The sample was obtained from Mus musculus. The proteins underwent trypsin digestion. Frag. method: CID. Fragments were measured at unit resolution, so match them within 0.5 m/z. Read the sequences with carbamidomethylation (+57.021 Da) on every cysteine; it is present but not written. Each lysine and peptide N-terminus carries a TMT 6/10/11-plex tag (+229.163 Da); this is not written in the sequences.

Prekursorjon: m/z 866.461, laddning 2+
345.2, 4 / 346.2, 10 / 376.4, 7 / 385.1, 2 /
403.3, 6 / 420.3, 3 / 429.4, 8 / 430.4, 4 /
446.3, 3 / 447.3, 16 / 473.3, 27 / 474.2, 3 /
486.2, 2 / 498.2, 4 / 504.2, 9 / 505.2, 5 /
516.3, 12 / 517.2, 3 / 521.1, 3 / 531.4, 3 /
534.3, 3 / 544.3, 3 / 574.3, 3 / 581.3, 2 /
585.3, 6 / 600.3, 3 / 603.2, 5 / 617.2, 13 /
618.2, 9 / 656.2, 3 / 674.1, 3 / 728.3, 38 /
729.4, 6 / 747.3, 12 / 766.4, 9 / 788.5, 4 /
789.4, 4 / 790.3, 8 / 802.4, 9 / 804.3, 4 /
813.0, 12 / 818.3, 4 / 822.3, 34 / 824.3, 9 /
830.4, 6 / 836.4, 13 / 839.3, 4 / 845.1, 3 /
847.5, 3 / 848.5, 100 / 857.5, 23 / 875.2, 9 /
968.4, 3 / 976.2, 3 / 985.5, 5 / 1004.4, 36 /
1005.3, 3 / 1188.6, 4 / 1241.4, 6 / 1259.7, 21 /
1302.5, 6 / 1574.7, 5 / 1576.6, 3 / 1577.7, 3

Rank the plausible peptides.
AESTEQEPSAPK
Assignment confidence: 99%

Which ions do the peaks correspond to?
mz,ion
728.3,y5
1004.4,b7
473.3,y2
1259.7,b10
747.3,b5
875.2,b6
429.4,y6++
376.4,y1
1241.4,b10-H2O
1302.5,y10
985.5,y7
1188.6,b9
839.3,y6-H2O
1005.3,b7 isotope
968.4,y7-NH3
544.3,y3
474.2,y2 isotope
847.5,a6
600.3,b4-H2O

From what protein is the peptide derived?
Cleavage and polyadenylation specificity factor subunit 1 (Cpsf1, Q9EPU4), residues 551 to 562.

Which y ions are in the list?
y1, y2, y3, y5, y6, y7 and y10.

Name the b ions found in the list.
b5, b6, b7, b9 and b10.

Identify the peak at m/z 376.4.
The ion y1 accounts for m/z 376.4: the last residue (K), charge 1+.